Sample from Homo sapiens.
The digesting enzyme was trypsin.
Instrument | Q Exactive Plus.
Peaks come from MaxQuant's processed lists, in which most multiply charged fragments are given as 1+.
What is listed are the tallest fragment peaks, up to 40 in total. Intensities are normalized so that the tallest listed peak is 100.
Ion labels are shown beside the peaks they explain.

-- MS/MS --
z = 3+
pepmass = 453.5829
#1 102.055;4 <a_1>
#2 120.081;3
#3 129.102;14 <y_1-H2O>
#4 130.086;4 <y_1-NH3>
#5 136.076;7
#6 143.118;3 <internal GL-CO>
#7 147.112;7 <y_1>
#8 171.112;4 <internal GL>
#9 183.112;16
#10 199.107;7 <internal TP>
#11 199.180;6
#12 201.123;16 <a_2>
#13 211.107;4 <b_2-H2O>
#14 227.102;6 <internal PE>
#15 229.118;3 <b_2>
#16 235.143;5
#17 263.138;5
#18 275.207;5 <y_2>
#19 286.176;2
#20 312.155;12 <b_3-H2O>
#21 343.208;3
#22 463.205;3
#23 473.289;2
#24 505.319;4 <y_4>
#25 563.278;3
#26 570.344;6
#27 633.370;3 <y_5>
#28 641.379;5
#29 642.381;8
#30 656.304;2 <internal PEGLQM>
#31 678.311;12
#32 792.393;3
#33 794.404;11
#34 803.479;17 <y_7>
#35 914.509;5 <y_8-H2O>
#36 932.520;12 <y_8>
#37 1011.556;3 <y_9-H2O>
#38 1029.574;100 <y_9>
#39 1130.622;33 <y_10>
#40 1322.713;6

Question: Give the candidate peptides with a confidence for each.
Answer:
#1 EVTPEGLQMVKK, probability 0.99